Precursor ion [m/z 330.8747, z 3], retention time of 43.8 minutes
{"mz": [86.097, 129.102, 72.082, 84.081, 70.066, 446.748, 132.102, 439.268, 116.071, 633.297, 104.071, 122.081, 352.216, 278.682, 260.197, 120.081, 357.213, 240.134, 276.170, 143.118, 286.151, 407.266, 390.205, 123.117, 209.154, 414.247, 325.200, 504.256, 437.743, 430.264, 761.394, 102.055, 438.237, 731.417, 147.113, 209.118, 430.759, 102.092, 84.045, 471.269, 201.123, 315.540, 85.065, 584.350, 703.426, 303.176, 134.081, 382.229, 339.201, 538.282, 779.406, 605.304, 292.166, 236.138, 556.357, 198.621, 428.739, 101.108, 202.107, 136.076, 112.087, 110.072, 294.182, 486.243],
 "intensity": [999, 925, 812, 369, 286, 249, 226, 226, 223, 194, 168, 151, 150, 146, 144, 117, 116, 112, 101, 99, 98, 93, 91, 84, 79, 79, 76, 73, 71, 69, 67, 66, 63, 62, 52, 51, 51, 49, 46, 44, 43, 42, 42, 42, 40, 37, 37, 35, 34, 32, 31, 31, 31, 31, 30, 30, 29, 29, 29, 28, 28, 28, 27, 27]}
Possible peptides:
1. REKGIFKL (very strong, 99%)
Mods: none
Chemical formula: C46H79N13O11
Bond coverage: 6 of 7
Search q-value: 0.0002
Neutral mass: 989.602 Da
Order not fixed by the main ion series: R1-E2
Fragment assignments: [(132.102, "y1"), (260.197, "y2"), (407.266, "y3"), (286.151, "b2"), (414.247, "b3"), (471.269, "b4"), (236.138, "b4 2+"), (584.350, "b5"), (731.417, "b6"), (430.264, "b7 2+"), (198.621, "b3-H2O 2+"), (357.213, "b6-H2O 2+"), (556.357, "a5"), (703.426, "a6"), (325.200, "parent-NH3 3+"), (84.045, "Imm-E-H2O"), (84.081, "Imm-K-NH3"), (86.097, "Imm-L/I"), (101.108, "Imm-K"), (102.055, "Imm-E"), (112.087, "Imm-R-NH3"), (120.081, "Imm-F")]

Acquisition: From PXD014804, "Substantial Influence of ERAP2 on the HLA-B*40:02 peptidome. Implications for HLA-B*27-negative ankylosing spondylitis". The sample derives from Homo sapiens. Recorded for this sample: strain: HMy2.C1R transfected with HLA-B*40:02; material: B lymphoblastoid cells; extract: HLA class I-bound peptides (W6/32 immunoaffinity, acid elution). Proteolytic digestion was not part of the sample preparation. These are HCD spectra acquired on Q Exactive.